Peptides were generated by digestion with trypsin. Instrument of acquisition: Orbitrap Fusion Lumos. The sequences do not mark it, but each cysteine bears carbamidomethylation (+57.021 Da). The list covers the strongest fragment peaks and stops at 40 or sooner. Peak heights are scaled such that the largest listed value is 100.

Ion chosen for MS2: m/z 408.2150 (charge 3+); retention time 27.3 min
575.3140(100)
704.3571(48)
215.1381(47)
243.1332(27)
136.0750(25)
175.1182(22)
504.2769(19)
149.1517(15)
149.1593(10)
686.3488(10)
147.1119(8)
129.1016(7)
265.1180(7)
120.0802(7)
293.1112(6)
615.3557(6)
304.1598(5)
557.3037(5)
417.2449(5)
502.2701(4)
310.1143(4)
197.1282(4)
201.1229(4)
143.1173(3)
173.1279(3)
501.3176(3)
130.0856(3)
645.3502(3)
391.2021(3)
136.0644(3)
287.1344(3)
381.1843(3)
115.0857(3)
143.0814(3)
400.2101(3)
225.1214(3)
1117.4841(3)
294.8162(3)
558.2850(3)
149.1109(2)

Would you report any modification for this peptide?
No, there is none to report.

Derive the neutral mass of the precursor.
The value is 1221.623 Da, the product of (m/z − 1.00728) and 3.

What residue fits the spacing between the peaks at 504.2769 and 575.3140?
The distance between the peaks is 71.0371, which fits the residue mass of alanine (A), 71.0371.

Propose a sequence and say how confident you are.
IEELYASLER
Conf.: high, 99%
Runners-up: none in contention

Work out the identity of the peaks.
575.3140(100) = y_5
704.3571(48) = ?
215.1381(47) = a_2
243.1332(27) = b_2
136.0750(25) = immonium Y
175.1182(22) = y_1
504.2769(19) = y_4
149.1517(15) = ?
149.1593(10) = ?
686.3488(10) = ?
147.1119(8) = ?
129.1016(7) = ?
265.1180(7) = ?
120.0802(7) = ?
293.1112(6) = ?
615.3557(6) = ?
304.1598(5) = y_2
557.3037(5) = y_5-H2O
417.2449(5) = y_3
502.2701(4) = ?
310.1143(4) = ?
197.1282(4) = ?
201.1229(4) = internal SL
143.1173(3) = ?
173.1279(3) = internal SL-CO
501.3176(3) = ?
130.0856(3) = ?
645.3502(3) = ?
391.2021(3) = ?
136.0644(3) = ?
287.1344(3) = y_2-NH3
381.1843(3) = ?
115.0857(3) = ?
143.0814(3) = ?
400.2101(3) = ?
225.1214(3) = b_2-H2O
1117.4841(3) = ?
294.8162(3) = ?
558.2850(3) = y_5-NH3
149.1109(2) = ?

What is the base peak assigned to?
The ion observed at m/z 575.3140 is y_5. It represents the last 5 residues (ASLER), charge 1+.

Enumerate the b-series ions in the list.
b2.